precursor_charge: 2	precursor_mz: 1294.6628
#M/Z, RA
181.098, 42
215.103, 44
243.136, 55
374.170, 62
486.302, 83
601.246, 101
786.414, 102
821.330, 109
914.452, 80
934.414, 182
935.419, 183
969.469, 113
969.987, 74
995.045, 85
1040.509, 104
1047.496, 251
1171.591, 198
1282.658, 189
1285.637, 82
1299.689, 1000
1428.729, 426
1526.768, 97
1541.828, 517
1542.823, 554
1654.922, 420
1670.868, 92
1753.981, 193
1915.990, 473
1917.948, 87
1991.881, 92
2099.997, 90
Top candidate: LGADEDSFVILEPETNRELEALK [90%]
PTMs: none
Chemical formula: C113H182N28O41
Mass error: +3.6 ppm
Intensity explained: 67%
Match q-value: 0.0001
Taxon: Homo sapiens
Observed mass: 2587.311 Da
Ion assignments: 243.136 (int LE); 601.246 (b(6)); 934.414 (b(9)); 935.419 (b(9) isotope); 1047.496 (b(10)); 1282.658 (y(11)-NH3); 1285.637 (precursor-H2O 2+); 1299.689 (y(11)); 1428.729 (y(12)); 1541.828 (y(13)); 1542.823 (y(13) isotope); 1654.922 (y(14)); 1753.981 (y(15))

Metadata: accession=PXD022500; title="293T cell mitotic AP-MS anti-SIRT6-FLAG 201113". This sample is of Homo sapiens origin. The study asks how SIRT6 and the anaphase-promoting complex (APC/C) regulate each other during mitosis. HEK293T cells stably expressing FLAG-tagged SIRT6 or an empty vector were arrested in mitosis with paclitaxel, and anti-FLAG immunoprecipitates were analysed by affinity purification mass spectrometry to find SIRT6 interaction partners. Recorded for this sample: strain: HEK293T; material: cells; treatment: paclitaxel (mitotic arrest); time: mitosis; medium: DMEM with 10% fetal bovine serum; extract: anti-FLAG immunoprecipitation, in-gel digest. Digestion protease: trypsin. Precursors were fragmented using HCD; instrument: Q Exactive HF.